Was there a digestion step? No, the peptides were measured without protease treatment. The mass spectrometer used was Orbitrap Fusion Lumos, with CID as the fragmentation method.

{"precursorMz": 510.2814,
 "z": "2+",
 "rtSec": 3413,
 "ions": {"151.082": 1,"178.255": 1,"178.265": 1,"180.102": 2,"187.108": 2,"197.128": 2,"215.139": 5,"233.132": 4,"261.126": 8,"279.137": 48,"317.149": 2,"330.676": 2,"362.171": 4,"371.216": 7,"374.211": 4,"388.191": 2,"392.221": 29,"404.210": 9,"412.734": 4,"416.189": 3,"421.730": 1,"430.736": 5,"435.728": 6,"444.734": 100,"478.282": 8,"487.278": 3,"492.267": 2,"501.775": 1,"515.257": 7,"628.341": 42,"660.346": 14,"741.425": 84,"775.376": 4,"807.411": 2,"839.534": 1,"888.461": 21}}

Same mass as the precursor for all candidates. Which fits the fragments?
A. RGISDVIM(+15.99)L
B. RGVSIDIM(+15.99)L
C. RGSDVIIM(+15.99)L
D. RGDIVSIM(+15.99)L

C fits best.

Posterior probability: 99%
Assignments: b8^2 (444.734), b7 (741.425), y2 (279.137), b6 (628.341), y3 (392.221), b8 (888.461), parent-CH4SO^2 (478.282), y2-H2O (261.126), b5 (515.257), b7^2 (371.216), b8-H2O^2 (435.728), y2-CH4SO (215.139), y3-H2O (374.211), b4 (416.189), a4 (388.191)